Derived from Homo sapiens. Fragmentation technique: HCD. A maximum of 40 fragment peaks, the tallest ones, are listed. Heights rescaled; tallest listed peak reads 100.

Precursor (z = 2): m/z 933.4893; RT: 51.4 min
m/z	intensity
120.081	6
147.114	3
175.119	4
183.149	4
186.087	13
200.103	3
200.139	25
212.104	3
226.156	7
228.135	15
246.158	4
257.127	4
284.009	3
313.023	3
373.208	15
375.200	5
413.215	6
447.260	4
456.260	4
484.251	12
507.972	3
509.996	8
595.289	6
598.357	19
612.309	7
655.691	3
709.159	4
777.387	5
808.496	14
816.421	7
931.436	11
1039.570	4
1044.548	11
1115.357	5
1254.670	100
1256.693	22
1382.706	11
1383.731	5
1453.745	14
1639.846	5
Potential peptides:
  NIGQAQPIIDQLAEEAR (0.99)
Chemical formula: C79H132N24O28 | Theoretical neutral mass: 1864.9643 Da | Cleavages seen: 8 of 16 | Protein match: Poly(U)-binding-splicing factor PUF60 (PUF60, Q9UHX1) | Neutral mass: 1864.964 Da | Residues the ladder does not order: N1-I2, G3-Q4, P7-D10, Q11-E14
Fragment assignments: y11 = 1254.670, a2 = 200.139, b2 = 228.135, internal GQ = 186.087, b5 = 484.251, b6 = 612.309, y7 = 816.421, b4 = 413.215, b6-17 = 595.289, y3 = 375.200, y2 = 246.158, y1 = 175.119, internal GQA = 257.127, a5 = 456.260, internal QA = 200.103